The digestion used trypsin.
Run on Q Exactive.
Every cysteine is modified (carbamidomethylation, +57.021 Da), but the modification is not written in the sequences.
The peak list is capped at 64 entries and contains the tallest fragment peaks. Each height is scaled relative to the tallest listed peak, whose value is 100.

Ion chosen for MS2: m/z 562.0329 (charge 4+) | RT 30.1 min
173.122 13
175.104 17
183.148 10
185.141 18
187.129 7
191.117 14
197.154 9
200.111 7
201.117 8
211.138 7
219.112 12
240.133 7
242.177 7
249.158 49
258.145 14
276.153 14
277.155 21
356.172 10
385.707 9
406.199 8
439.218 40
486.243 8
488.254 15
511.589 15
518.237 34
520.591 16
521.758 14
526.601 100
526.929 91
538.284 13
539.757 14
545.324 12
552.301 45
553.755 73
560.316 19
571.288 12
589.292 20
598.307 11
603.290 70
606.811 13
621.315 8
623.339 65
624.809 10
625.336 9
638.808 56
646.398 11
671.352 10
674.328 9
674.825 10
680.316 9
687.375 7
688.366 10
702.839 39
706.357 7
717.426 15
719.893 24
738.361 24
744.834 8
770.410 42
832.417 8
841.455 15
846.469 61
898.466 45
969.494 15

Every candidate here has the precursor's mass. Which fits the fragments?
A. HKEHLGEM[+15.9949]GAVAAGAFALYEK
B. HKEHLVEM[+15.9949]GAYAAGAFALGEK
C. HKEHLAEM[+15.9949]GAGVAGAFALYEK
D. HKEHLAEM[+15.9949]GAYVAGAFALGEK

A = HKEHLGEM[+15.9949]GAVAAGAFALYEK. Per candidate, the matched b and y ions number 15 for A, 1 for B, 13 for C and 1 for D.

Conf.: very high
Ions assigned:
- 191.117: int. AF-CO
- 219.112: int. AF
- 249.158: int. LY-CO
- 258.145: y2-H2O+
- 276.153: y2+
- 277.155: int. LY
- 385.707: y6++
- 406.199: int. LYE
- 439.218: y3+
- 518.237: b9++
- 552.301: y4+
- 553.755: b10++
- 603.290: b11++
- 623.339: y5+
- 625.336: y13-H2O++
- 638.808: b12++
- 674.328: b13++
- 674.825: b13++ isotope
- 702.839: b14++
- 738.361: b15++
- 770.410: y6+
- 898.466: y8+
- 969.494: y9+